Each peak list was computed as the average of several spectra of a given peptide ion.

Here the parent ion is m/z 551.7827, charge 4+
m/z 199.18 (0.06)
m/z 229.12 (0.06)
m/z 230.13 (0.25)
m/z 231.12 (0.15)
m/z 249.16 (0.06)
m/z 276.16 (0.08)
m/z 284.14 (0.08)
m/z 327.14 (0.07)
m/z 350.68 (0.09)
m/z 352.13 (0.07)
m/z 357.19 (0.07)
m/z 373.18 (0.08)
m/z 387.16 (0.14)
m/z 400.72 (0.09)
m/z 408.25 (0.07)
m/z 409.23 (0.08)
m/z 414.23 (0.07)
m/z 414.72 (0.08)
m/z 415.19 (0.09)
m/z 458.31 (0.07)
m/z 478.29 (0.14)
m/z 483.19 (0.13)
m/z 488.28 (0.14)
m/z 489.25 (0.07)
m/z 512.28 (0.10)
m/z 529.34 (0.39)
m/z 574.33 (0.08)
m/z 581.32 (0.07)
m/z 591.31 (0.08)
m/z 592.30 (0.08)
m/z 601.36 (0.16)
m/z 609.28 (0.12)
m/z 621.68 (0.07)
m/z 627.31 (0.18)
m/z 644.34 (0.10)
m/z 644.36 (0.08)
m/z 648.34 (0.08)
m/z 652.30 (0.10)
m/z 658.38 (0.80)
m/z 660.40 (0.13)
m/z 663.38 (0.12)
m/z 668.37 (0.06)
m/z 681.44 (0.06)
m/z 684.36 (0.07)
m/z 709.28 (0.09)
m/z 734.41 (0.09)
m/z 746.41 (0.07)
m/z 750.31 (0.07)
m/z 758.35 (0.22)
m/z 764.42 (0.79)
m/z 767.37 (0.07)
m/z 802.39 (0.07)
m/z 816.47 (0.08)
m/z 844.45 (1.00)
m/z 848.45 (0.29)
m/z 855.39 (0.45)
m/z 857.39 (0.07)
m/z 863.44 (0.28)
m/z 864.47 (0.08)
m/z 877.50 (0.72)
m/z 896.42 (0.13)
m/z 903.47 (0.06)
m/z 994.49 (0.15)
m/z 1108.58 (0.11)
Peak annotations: 855.39 y7; 863.44 b8; 758.35 y6; 627.31 y5; 994.49 b9; 896.42 y15++; 663.38 b6; 609.28 y5-H2O; 512.28 y4; 734.41 b7; 276.16 y2; 229.12 b2
What it could be:
1. VEIAHIAEMIELPMN(+0.98)HVEK	firm
Formula: C97H158N24O30S2
Calculated mass: 2203.1017 Da
Intensity explained: 20%
Residues the ladder does not order: V1-E2, I3-A4, H5-I6, I10-L12, H16-V17, E18-K19

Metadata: Sample: Zea mays. The peptide ions were fragmented by CID.